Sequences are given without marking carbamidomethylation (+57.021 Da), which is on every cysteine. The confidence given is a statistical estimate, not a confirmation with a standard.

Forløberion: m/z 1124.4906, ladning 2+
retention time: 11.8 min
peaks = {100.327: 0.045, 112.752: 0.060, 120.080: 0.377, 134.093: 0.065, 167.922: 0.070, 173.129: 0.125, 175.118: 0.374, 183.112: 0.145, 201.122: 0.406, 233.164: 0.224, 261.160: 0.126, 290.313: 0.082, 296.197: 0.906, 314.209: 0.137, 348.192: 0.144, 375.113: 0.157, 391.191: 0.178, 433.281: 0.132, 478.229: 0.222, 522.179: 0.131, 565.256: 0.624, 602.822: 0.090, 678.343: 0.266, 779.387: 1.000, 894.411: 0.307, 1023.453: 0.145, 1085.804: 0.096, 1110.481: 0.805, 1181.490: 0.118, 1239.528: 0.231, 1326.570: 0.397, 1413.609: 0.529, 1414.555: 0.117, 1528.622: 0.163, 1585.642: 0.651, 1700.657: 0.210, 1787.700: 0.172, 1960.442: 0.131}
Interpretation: LSLFSDGDSSESEDTLSSSER (99%)
Modified residues: none
Error: +0.2 ppm
Intensity explained: 89%
Measured neutral mass: 2246.967 Da
Peak annotations:
imm. F 120.080
a2 173.129
y1 175.118
b2-H2O 183.112
b2 201.122
int. LF-CO 233.164
int. LF 261.160
b3-H2O 296.197
b3 314.209
int. SLF 348.192
int. SDGD 375.113
y3 391.191
y4 478.229
y5 565.256
y6 678.343
y7 779.387
y8 894.411
y9 1023.453
y10 1110.481
y11 1239.528
y12 1326.570
y13 1413.609
y14 1528.622
y15 1585.642
y16 1700.657
y17 1787.700

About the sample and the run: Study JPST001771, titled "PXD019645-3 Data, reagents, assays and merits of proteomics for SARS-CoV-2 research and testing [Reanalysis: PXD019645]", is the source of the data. Conditions of this sample: material: cells. Proteins were proteolysed with trypsin. Recorded on Orbitrap Fusion Lumos.